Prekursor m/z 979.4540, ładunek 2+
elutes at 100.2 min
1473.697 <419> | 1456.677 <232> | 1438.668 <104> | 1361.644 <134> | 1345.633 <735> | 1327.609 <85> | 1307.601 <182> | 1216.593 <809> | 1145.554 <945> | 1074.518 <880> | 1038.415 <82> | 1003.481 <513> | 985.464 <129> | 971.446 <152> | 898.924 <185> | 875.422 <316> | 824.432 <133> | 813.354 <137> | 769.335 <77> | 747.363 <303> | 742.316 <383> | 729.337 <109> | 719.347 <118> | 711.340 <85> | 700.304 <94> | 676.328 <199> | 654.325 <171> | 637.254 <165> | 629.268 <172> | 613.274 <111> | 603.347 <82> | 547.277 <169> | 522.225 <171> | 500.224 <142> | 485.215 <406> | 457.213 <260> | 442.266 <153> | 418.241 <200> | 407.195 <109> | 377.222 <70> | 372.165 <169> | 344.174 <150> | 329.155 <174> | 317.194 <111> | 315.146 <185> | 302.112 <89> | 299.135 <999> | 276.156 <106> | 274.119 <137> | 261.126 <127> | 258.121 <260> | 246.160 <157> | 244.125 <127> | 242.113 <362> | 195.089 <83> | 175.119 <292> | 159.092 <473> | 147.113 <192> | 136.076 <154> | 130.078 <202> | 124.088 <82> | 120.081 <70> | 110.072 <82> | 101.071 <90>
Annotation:
ion	m/z
y1 +R	175.12
y3 +AA	317.19
y4 +T	418.24
y6 +EE	676.33
y7 +A	747.36
y8 +Q	875.42
y9 +Q	1003.48
y10 +A	1074.52
y11 +A	1145.55
y12 +A	1216.59
y13 +E	1345.63
y14 +Q	1473.70
b3 +(ac)-AAG	242.11
b4 +G	299.14
b5 +W	485.22
b6 +Q	613.27
b7 +E	742.32
b8 +A	813.35
y9-H2O	985.46
y14-NH3	1456.68
internal WQ	315.15
internal GWQ	372.17
immonium Q	101.07
immonium W	159.09
Putative IDs:
- (ac)-AAGGWQEAAAQQAEETAAR (confident)
Formula: C81H124N26O31
Cleavages seen: 14 of 18
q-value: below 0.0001
From protein: Metadherin (MTDH, A0A8V0YA02)
Protein positions: 2-20
Protein's organism: Gallus gallus
Neutral mass: 1956.893 Da
Order not fixed by the main ion series: A1-G3

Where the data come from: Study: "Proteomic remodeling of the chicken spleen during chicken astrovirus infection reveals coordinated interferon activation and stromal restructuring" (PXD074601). Organism of origin: Gallus gallus. Conditions of this sample: strain: specific-pathogen-free White Leghorn; material: spleen; time: 4 days post-infection. The digesting enzyme was trypsin. The spectra were recorded on Q Exactive.